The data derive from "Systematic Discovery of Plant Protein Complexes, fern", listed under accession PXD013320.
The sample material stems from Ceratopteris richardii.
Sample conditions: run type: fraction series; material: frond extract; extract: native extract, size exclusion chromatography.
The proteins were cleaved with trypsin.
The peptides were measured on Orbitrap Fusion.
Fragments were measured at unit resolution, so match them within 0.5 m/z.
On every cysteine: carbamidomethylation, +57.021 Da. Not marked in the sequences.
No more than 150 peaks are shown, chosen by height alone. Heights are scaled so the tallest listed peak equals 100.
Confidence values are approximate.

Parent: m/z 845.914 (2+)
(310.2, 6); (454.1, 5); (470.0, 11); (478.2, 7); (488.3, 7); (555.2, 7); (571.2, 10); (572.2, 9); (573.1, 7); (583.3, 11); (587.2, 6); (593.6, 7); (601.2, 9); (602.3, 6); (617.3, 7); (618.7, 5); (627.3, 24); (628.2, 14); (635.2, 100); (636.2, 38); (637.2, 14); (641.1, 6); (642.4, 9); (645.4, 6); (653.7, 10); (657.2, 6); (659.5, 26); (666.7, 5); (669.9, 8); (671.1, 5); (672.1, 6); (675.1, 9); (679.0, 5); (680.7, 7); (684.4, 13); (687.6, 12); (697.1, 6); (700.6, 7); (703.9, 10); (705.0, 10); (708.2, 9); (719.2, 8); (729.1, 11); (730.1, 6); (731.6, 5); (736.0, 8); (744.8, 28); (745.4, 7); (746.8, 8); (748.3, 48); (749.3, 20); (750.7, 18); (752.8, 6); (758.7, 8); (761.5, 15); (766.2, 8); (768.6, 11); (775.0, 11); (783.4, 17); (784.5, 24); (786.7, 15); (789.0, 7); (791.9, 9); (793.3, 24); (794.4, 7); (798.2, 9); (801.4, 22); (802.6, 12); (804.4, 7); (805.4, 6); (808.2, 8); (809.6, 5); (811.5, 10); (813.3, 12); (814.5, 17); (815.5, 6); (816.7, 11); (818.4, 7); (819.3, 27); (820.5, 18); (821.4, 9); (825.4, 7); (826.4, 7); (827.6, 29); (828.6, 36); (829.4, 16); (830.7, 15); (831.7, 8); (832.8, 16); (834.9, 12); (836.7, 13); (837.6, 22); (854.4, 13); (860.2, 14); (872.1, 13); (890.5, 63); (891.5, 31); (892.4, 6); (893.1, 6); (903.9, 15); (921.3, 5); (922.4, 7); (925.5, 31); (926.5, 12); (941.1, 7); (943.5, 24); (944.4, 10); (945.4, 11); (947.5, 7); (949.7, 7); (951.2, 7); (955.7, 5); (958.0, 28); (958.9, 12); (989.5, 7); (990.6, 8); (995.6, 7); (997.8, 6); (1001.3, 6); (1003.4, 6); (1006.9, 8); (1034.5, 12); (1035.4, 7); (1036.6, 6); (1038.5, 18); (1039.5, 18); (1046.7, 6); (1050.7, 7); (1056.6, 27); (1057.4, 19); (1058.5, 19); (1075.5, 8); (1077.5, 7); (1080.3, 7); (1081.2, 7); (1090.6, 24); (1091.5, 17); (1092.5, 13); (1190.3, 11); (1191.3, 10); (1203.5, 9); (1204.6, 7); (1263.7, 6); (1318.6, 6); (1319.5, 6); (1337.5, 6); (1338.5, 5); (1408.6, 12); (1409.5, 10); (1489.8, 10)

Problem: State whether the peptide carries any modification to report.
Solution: Yes (oxidation on M13).

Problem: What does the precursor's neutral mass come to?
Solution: That works out to 1689.813 Da: (m/z − 1.00728) × 2.

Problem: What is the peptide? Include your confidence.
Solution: ETAADITVAALPM[Oxidation]DEK (99%)

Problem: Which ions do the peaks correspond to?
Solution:
488.3 b5
583.3 b6-H2O
601.2 b6
617.3 y5-H2O
635.2 y5
636.2 y5 M+1
684.4 b7-H2O
748.3 y6
749.3 y6 M+1
783.4 b8-H2O
801.4 b8
802.6 b8 M+1
819.3 y7
854.4 b9-H2O
890.5 y8
891.5 y8 M+1
925.5 b10-H2O
926.5 b10-H2O M+1
943.5 b10
944.4 b10 M+1
989.5 y9
1038.5 b11-H2O
1056.6 b11
1057.4 b11 M+1
1090.6 y10
1091.5 y10 M+1
1203.5 y11
1204.6 y11 M+1
1318.6 y12

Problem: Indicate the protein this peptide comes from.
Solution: Glucose-1-phosphate adenylyltransferase (KP509_23G080200, A0A8T2S420), residues 243 to 258.

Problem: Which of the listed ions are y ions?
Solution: y5, y6, y7, y8, y9, y10, y11 and y12.

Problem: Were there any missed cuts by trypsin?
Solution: The peptide contains none.